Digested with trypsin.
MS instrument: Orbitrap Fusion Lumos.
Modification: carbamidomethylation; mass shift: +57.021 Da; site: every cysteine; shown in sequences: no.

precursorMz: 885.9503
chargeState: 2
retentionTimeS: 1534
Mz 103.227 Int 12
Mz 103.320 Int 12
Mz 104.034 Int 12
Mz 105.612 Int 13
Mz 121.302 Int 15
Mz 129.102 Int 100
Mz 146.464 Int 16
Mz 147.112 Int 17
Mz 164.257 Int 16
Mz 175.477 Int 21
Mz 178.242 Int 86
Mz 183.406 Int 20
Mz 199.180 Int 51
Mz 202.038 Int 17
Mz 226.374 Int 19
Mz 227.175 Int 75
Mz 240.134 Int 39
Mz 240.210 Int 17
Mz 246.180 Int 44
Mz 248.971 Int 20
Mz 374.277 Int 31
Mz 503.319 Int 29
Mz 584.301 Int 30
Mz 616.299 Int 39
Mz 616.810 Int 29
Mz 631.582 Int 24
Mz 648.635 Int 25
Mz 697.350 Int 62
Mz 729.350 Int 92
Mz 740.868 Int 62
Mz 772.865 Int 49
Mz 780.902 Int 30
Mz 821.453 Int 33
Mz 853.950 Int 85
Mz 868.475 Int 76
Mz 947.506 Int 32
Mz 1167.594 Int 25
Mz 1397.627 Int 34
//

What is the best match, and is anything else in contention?
ILSPEHM[Oxidation]LDSEEKVK
Confidence in the match: near certain, 99%
Could also be: none

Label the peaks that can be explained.
y1 147.112
y2 246.180
y3 374.277
y4 503.319
y8 947.506
y10^2 616.299
y12^2 729.350
y13^2 772.865
b2 227.175
b12 1397.627
y1-H2O 129.102
y10-CH4SO 1167.594
y10-CH4SO^2 584.301
y12-CH4SO^2 697.350
y13-CH4SO^2 740.868
a2 199.180
p-CH4SO^2 853.950

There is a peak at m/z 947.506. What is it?
Identity of m/z 947.506: y8 - the last 8 residues (LDSEEKVK), charge 1+.

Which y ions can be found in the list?
y1, y2, y3, y4, y8, y10, y12 and y13.

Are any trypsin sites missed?
Missed sites: 1, after K13.